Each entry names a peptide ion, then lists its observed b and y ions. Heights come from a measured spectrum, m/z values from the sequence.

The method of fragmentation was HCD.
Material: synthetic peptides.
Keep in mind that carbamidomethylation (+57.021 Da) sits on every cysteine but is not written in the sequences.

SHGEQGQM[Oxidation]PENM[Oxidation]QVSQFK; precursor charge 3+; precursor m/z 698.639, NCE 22
147.113	4	y1
225.098	5	b2
294.181	11	y2
362.654	13	b7^2+
411.162	4	b4
422.240	5	y3
436.172	66	b8^2+
442.221	5	y7^2+
484.698	1	b9^2+
499.242	8	y8^2+
509.272	29	y4
539.221	8	b5
549.219	20	b10^2+
596.242	3	b6
606.241	7	b11^2+
608.340	9	y5
612.290	100	y10^2+
679.759	14	b12^2+
685.808	27	y11^2+
724.301	30	b7
736.399	10	y6
743.788	12	b13^2+
749.837	1	y12^2+
778.348	6	y13^2+
793.322	26	b14^2+
836.838	5	b15^2+
842.377	3	y14^2+
871.336	58	b8
883.434	9	y7
900.867	8	b16^2+
935.409	3	y16^2+
974.402	8	b17^2+
997.477	29	y8
1097.432	3	b10
1126.520	2	y9
1211.475	2	b11
1223.573	43	y10
1370.608	1	y11

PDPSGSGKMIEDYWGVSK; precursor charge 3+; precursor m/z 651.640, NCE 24
213.087	34	b2
234.145	3	y2
390.235	2	y4
429.195	1	b9^2+
485.737	2	b10^2+
576.314	2	y5
739.377	3	y6
778.874	6	y14^2+
822.390	7	y15^2+
854.404	5	y7
870.917	100	y16^2+
928.430	12	y17^2+
983.447	5	y8
1096.531	2	y9

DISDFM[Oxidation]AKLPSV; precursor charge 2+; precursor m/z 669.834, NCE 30
118.086	6	y1
205.118	10	y2
229.118	38	b2
302.171	100	y3
316.150	9	b3
415.255	12	y4
431.177	9	b4
454.749	14	y8^2+
462.710	2	b8^2+
512.263	1	y9^2+
543.350	12	y5
555.779	4	y10^2+
567.779	1	b10^2+
578.246	5	b5
611.295	2	b11^2+
614.387	17	y6
725.281	5	b6
761.423	15	y7
796.318	8	b7
908.491	8	y8
924.413	7	b8
1023.518	6	y9
1037.497	34	b9
1110.550	14	y10
1221.582	2	b11

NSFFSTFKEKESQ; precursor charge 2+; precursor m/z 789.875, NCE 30
147.076	90	y1
202.082	52	b2
234.108	43	y2
349.151	100	b3
363.151	7	y3
491.246	25	y4
496.219	11	b4
542.269	15	y9^2+
615.804	17	y10^2+
620.289	22	y5
673.325	9	b11^2+
689.338	35	y11^2+
716.841	12	b12^2+
732.854	30	y12^2+
748.384	33	y6
895.452	25	y7
996.500	27	y8
1083.532	64	y9
1088.505	13	b9
1216.600	8	b10
1230.600	46	y10
1377.668	10	y11
1432.674	7	b12

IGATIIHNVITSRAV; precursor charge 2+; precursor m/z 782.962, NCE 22
343.198	20	b4
432.257	10	y4
456.282	50	b5
533.304	40	y5
555.325	10	y10^2+
569.366	30	b6
646.388	30	y6
662.391	20	y12^2+
688.904	60	b13^2+
697.909	20	y13^2+
706.425	40	b7
724.423	60	b14^2+
726.420	20	y14^2+
745.457	20	y7
820.468	10	b8
859.500	70	y8
919.536	10	b9
996.559	100	y9
1032.620	30	b10
1109.643	70	y10

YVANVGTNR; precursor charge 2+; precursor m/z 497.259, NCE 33
175.119	5	y1
263.139	20	b2
289.162	1	y2
334.176	3	b3
390.210	3	y3
447.231	32	y4
546.299	13	y5
547.287	4	b5
660.342	22	y6
731.379	100	y7
830.448	9	y8

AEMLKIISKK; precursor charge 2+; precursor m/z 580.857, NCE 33
147.113	65	y1
201.087	100	b2
275.208	14	y2
332.127	77	b3
358.755	6	y6^2+
362.240	33	y3
415.297	7	y7^2+
445.212	27	b4
475.324	28	y4
480.817	75	y8^2+
507.804	1	b9^2+
545.339	31	y9^2+
573.307	12	b5
588.408	51	y5
686.391	46	b6
716.503	69	y6
799.475	25	b7
829.587	48	y7
886.507	12	b8
960.627	46	y8
1014.602	13	b9
1089.670	2	y9

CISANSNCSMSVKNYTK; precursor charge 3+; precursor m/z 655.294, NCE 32
147.113	15	y1
248.160	17	y2
274.122	37	b2
361.154	15	b3
411.224	12	y3
525.267	22	y4
609.286	7	y10^2+
653.362	22	y5
666.308	10	y11^2+
709.824	24	y12^2+
752.430	10	y6
766.845	29	y13^2+
802.364	20	y14^2+
839.462	29	y7
845.880	100	y15^2+
902.422	5	y16^2+
970.503	17	y8
1057.535	22	y9
1217.565	15	y10
1331.608	7	y11
1418.640	5	y12

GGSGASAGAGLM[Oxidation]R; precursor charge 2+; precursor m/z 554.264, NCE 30
115.050	3	b2
202.082	8	b3
259.104	6	b4
330.141	1	b5
346.181	2	y7^2+
417.173	8	b6
425.216	3	y9^2+
453.727	4	y10^2+
497.243	5	y11^2+
563.297	50	y5
691.356	100	y7
849.425	21	y9
906.446	10	y10
993.478	2	y11

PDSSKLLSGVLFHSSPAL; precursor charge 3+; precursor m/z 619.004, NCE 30
132.102	100	y1
203.139	10	y2
213.087	27	b2
300.119	10	b3
300.192	71	y3
306.161	2	y6^2+
314.669	6	b6^2+
371.211	14	b7^2+
387.151	7	b4
387.224	8	y4
414.727	4	b8^2+
436.237	4	y8^2+
443.237	5	b9^2+
474.256	2	y5
492.772	12	b10^2+
515.246	21	b5
549.314	8	b11^2+
611.315	14	y6
622.848	2	b12^2+
628.330	24	b6
691.377	24	b13^2+
734.893	23	b14^2+
741.414	21	b7
758.383	18	y7
778.409	74	b15^2+
821.962	8	y16^2+
826.936	8	b16^2+
828.446	8	b8
862.454	92	b17^2+
871.467	31	y8
879.475	15	y17^2+
885.468	10	b9
970.536	4	y9
984.536	20	b10
1027.557	11	y10
1097.620	10	b11
1114.589	15	y11
1227.673	5	y12
1244.688	11	b12